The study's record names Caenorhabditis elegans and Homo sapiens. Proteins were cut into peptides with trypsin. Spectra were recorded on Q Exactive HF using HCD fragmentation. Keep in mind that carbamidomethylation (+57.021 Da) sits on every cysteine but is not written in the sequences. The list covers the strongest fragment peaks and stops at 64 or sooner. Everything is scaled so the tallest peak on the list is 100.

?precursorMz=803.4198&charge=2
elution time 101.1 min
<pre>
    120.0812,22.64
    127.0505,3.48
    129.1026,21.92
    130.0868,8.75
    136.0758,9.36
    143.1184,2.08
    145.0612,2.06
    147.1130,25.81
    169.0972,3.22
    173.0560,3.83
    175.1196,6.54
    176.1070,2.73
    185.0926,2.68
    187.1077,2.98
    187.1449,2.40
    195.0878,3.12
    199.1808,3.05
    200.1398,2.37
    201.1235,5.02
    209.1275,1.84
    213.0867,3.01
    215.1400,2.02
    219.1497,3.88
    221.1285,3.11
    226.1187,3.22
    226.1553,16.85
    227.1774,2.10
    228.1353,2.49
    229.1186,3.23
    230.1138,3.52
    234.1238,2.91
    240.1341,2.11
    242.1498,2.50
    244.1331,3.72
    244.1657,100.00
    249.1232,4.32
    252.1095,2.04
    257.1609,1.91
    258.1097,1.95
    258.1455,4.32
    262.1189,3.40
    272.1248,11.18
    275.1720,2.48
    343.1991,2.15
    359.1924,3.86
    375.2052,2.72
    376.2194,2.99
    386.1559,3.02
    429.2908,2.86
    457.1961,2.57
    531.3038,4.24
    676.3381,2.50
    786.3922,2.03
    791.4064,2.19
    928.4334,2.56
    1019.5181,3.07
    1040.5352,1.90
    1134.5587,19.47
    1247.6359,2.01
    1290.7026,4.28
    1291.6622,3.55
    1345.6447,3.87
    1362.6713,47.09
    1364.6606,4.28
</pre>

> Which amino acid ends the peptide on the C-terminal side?
Lysine, symbol K.

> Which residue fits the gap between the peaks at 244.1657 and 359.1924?
The gap equals 115.0267 and corresponds to aspartate (D), which has a residue mass of 115.0269.

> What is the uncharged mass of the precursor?
Using (m/z − 1.00728) × 2, the mass is 1604.825 Da.

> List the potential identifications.
NFIRPYVEDIDPK
Confidence: confident, 99%
Lower-ranked matches: none

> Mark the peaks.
[(244.1657, "y2"), (1362.6713, "b11"), (147.1130, "y1"), (120.0812, "immonium F"), (129.1026, "y1-18"), (1134.5587, "b9"), (226.1553, "y2-18"), (136.0758, "immonium Y"), (130.0868, "y1-17"), (201.1235, "internal-VE-28"), (531.3038, "b4"), (1345.6447, "b11-17"), (359.1924, "y3"), (262.1189, "b2"), (229.1186, "internal-VE"), (213.0867, "internal-DP"), (234.1238, "a2"), (375.2052, "b3"), (185.0926, "internal-DP-28"), (1247.6359, "b10")]

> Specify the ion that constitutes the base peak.
You are looking at y2 at m/z 244.1657, which corresponds to the last 2 residues (PK), charge 1+.

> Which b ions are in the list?
b2, b3, b4, b9, b10 and b11.

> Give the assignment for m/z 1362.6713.
The peak at m/z 1362.6713 is assigned to b11, which represents the first 11 residues (NFIRPYVEDID), charge 1+.